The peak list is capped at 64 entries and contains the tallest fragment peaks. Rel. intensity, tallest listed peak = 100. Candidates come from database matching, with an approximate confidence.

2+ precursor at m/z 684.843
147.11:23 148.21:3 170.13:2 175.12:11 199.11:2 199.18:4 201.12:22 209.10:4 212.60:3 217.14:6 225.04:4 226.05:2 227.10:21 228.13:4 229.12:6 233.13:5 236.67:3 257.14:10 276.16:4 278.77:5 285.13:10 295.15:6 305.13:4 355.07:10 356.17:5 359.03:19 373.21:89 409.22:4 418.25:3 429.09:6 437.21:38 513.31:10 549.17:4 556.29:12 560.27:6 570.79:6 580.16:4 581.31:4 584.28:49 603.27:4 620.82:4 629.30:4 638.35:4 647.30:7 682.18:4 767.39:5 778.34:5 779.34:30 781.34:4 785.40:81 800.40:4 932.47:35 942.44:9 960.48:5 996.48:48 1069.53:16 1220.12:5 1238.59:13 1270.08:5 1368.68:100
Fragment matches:
ion	m/z
y1	147.11
y2	276.16
y3	373.21
y7	785.40
y8	932.47
y9	1069.53
y10^2	570.79
b2	229.12
b4	437.21
b5	584.28
b9	996.48
y7-18	767.39
a2	201.12
a4	409.22
a5	556.29
parent	1368.68
PT internal	199.11
AH internal	209.10
PE internal	227.10
HF-28 internal	257.14
HF internal	285.13
AHF internal	356.17
Leading candidate: DLAHFPTVDPEK (0.99)
Mods: none | Formula: C62H93N15O20 | Calculated mass: 1367.6721 Da | Intensity explained: 72% | Backbone bonds with an ion: 7 of 11 | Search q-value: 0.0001 | Neutral mass: 1367.671 Da

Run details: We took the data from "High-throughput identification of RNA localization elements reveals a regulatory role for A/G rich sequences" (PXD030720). The material is from Mus musculus. Recorded for this sample: material: RNA pull-down eluate from differentiated neuronal cell lysate; extract: desthiobiotinylated RNA affinity purification. Cleavage enzyme: trypsin. Mass spectrometer: Q Exactive HF. Processing: isotope clusters collapsed and converted to charge 1; other peaks left as measured.